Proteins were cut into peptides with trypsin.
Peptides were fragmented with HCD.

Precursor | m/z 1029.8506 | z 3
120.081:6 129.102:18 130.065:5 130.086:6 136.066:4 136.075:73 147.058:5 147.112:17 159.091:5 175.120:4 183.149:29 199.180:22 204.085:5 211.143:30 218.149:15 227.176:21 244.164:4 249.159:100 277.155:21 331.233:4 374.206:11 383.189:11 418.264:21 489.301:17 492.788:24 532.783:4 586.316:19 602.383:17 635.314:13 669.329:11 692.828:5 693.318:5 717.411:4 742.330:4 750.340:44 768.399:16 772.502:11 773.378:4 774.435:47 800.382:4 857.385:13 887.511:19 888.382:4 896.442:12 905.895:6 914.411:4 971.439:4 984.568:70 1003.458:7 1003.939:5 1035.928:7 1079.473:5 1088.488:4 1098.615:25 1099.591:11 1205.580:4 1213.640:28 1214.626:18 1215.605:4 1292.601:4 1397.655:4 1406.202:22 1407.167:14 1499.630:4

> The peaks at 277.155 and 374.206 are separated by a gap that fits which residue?
The gap equals 97.051 and corresponds to proline (P), which has a residue mass of 97.053.

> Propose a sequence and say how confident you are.
1. YIPLYTGHVQSTNADDVDNPLGDIASLAK	high, 99%

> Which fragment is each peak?
- 129.102: y1-H2O
- 130.086: y1-NH3
- 136.075: immonium Y
- 147.112: y1
- 183.149: IP-CO internal
- 211.143: IP internal
- 218.149: y2
- 249.159: a2
- 277.155: b2
- 331.233: y3
- 374.206: b3
- 383.189: PLGD internal
- 418.264: y4
- 489.301: y5
- 492.788: y10^2+
- 602.383: y6
- 669.329: PLYTGH internal
- 717.411: y7
- 773.378: b14^2+
- 774.435: y8
- 887.511: y9
- 984.568: y10
- 1098.615: y11
- 1213.640: y12
- 1292.601: y25-NH3^2+

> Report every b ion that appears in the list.
b2, b3 and b14.